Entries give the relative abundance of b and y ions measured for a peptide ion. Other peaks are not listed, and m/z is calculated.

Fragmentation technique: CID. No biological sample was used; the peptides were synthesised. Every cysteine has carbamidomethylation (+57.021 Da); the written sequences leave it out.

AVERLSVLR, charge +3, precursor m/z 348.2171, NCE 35
171.113 ... 8 b2
288.203 ... 2 y2
328.690 ... 2 b6^2+
372.248 ... 2 y6^2+
387.271 ... 2 y3
436.769 ... 100 y7^2+
474.303 ... 1 y4
486.303 ... 6 y8^2+

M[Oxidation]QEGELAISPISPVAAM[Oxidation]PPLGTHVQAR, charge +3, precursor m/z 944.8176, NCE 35
374.215 ... 1 y3
405.144 ... 3 b3
473.283 ... 1 y4
489.778 ... 1 y9^2+
538.304 ... 22 y10^2+
591.208 ... 4 b5
610.342 ... 2 y5
611.822 ... 4 y11^2+
647.340 ... 3 y12^2+
682.859 ... 3 y13^2+
704.292 ... 7 b6
711.390 ... 4 y6
768.411 ... 4 y7
775.329 ... 17 b7
780.919 ... 8 y15^2+
824.435 ... 14 y16^2+
881.495 ... 3 y8
888.413 ... 30 b8
929.504 ... 63 y18^2+
973.020 ... 100 y19^2+
975.445 ... 13 b9
978.548 ... 3 y9
1029.562 ... 67 y20^2+
1065.080 ... 47 y21^2+
1075.601 ... 33 y10
1121.622 ... 33 y22^2+
1185.582 ... 4 b11
1186.144 ... 8 y23^2+
1214.655 ... 25 y24^2+
1222.636 ... 4 y11
1272.614 ... 5 b12
1279.176 ... 18 y25^2+
1293.673 ... 5 y12
1329.667 ... 3 b26^2+
1364.710 ... 2 y13
1468.735 ... 2 b14
1539.772 ... 2 b15
1560.832 ... 2 y15
1757.845 ... 5 b17

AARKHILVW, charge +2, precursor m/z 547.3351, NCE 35
205.097 ... 6 y1
299.183 ... 2 b3
304.166 ... 8 y2
339.214 ... 2 b6^2+
395.756 ... 9 b7^2+
427.278 ... 8 b4
445.290 ... 100 b8^2+
530.334 ... 5 y4
564.336 ... 3 b5
667.393 ... 3 y5
677.421 ... 10 b6
790.505 ... 15 b7
889.573 ... 4 b8

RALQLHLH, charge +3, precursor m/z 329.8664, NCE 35
156.077 ... 8 y1
203.614 ... 8 y3^2+
228.146 ... 6 b2
235.148 ... 6 b4^2+
260.156 ... 5 y4^2+
269.161 ... 9 y2
324.185 ... 100 y5^2+
341.230 ... 14 b3
360.219 ... 9 b6^2+
406.220 ... 15 y3
416.245 ... 3 y7^2+
469.288 ... 18 b4
519.304 ... 11 y4
582.372 ... 4 b5

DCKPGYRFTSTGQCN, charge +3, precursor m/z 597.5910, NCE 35
276.065 ... 4 b2
293.091 ... 13 y2
439.203 ... 4 b7^2+
478.171 ... 4 y4
512.737 ... 2 b8^2+
535.738 ... 2 y9^2+
563.261 ... 7 b9^2+
579.219 ... 7 y5
606.777 ... 5 b10^2+
645.780 ... 1 y11^2+
657.301 ... 12 b11^2+
666.251 ... 5 y6
685.812 ... 7 b12^2+
694.307 ... 5 y12^2+
749.841 ... 42 b13^2+
758.354 ... 5 y13^2+
767.299 ... 2 y7
829.856 ... 100 b14^2+

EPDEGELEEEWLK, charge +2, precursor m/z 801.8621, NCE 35
260.197 ... 5 y2
446.276 ... 23 y3
575.319 ... 34 y4
631.301 ... 5 y10^2+
657.236 ... 2 b6
688.814 ... 8 y11^2+
704.361 ... 61 y5
737.341 ... 5 y12^2+
770.320 ... 4 b7
833.404 ... 79 y6
899.363 ... 3 b8
946.488 ... 100 y7
1028.406 ... 2 b9
1075.531 ... 18 y8
1132.552 ... 49 y9
1157.448 ... 3 b10
1261.595 ... 5 y10
1376.622 ... 2 y11
1456.611 ... 3 b12

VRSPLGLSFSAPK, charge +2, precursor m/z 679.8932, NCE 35
244.166 ... 30 y2
256.177 ... 4 b2
315.203 ... 6 y3
343.209 ... 3 b3
402.235 ... 7 y4
405.745 ... 1 b8^2+
508.792 ... 1 y10^2+
522.795 ... 2 b10^2+
549.303 ... 8 y5
552.308 ... 2 y11^2+
553.346 ... 4 b5
558.314 ... 2 b11^2+
606.840 ... 2 b12^2+
610.367 ... 2 b6
630.359 ... 3 y12^2+
636.335 ... 12 y6
723.451 ... 15 b7
749.419 ... 2 y7
806.441 ... 7 y8
810.483 ... 7 b8
957.552 ... 10 b9
1016.578 ... 12 y10
1044.584 ... 10 b10
1103.609 ... 15 y11
1115.621 ... 100 b11

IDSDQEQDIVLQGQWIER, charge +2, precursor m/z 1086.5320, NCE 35
417.246 ... 6 y3
559.236 ... 2 b5
603.325 ... 17 y4
688.278 ... 2 b6
731.383 ... 5 y5
788.405 ... 82 y6
816.337 ... 10 b7
871.447 ... 5 y14^2+
916.464 ... 55 y7
931.364 ... 15 b8
972.477 ... 3 y16^2+
1029.548 ... 100 y8
1044.448 ... 24 b9
1128.616 ... 59 y9
1143.516 ... 37 b10
1241.700 ... 13 y10
1256.600 ... 18 b11
1356.727 ... 17 y11
1384.659 ... 28 b12
1441.681 ... 3 b13
1484.786 ... 11 y12
1569.739 ... 8 b14
1613.828 ... 4 y13
1741.887 ... 1 y14
1755.818 ... 5 b15
1868.902 ... 4 b16
1997.945 ... 4 b17

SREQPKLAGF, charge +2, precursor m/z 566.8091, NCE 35
166.086 ... 5 y1
223.108 ... 13 y2
244.140 ... 4 b2
294.145 ... 6 y3
299.651 ... 2 b5^2+
363.698 ... 7 b6^2+
373.183 ... 10 b3
407.229 ... 10 y4
420.240 ... 62 b7^2+
455.759 ... 73 b8^2+
484.270 ... 16 b9^2+
501.242 ... 100 b4
523.293 ... 1 y9^2+
535.324 ... 6 y5
598.294 ... 6 b5
632.377 ... 30 y6
726.389 ... 57 b6
839.473 ... 26 b7
889.478 ... 3 y8
910.510 ... 5 b8
967.532 ... 1 b9

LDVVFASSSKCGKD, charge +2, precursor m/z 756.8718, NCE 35
229.118 ... 3 b2
262.140 ... 4 y2
319.161 ... 8 y3
328.187 ... 31 b3
391.179 ... 2 y7^2+
427.255 ... 18 b4
434.695 ... 1 y8^2+
470.214 ... 6 y9^2+
479.192 ... 18 y4
517.779 ... 5 b10^2+
543.748 ... 18 y10^2+
574.324 ... 16 b5
593.282 ... 51 y11^2+
597.795 ... 8 b11^2+
607.287 ... 22 y5
626.306 ... 26 b12^2+
642.816 ... 88 y12^2+
645.361 ... 25 b6
690.353 ... 100 b13^2+
694.319 ... 30 y6
700.330 ... 49 y13^2+
732.393 ... 14 b7
781.351 ... 34 y7
819.425 ... 5 b8
868.383 ... 82 y8
906.457 ... 5 b9
939.420 ... 72 y9
1034.552 ... 10 b10
1086.488 ... 99 y10
1185.557 ... 16 y11
1194.582 ... 14 b11
1251.604 ... 20 b12
1284.625 ... 1 y12

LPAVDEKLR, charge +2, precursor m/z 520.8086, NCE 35
175.119 ... 2 y1
211.144 ... 4 b2
282.181 ... 4 b3
288.203 ... 2 y2
330.687 ... 2 y5^2+
380.222 ... 3 y6^2+
381.250 ... 3 b4
416.298 ... 15 y3
464.267 ... 100 y8^2+
496.277 ... 6 b5
545.341 ... 8 y4
625.319 ... 2 b6
660.367 ... 20 y5
753.414 ... 2 b7
759.436 ... 14 y6
830.473 ... 22 y7
866.498 ... 2 b8
927.526 ... 4 y8

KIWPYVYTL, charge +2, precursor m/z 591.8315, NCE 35
233.150 ... 19 y2
242.186 ... 5 b2
396.213 ... 55 y3
428.266 ... 65 b3
475.760 ... 9 b7^2+
495.281 ... 4 y4
526.284 ... 71 b8^2+
658.345 ... 2 y5
688.382 ... 7 b5
755.397 ... 72 y6
787.450 ... 100 b6
941.477 ... 10 y7
950.513 ... 38 b7
1051.561 ... 19 b8

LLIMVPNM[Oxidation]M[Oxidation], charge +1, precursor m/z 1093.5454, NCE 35
313.089 ... 1 y2
427.132 ... 2 y3
524.184 ... 100 y4
570.368 ... 2 b5
623.253 ... 9 y5
754.293 ... 5 y6
867.377 ... 3 y7
928.499 ... 8 b8

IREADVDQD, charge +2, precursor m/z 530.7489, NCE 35
235.640 ... 2 b4^2+
262.103 ... 10 y2
270.192 ... 8 b2
342.687 ... 7 b6^2+
377.130 ... 24 y3
399.235 ... 4 b3
400.201 ... 34 b7^2+
464.230 ... 100 b8^2+
470.272 ... 21 b4
474.207 ... 11 y8^2+
476.199 ... 31 y4
585.299 ... 22 b5
591.226 ... 5 y5
662.263 ... 4 y6
684.367 ... 86 b6
791.305 ... 6 y7
799.394 ... 46 b7
927.453 ... 7 b8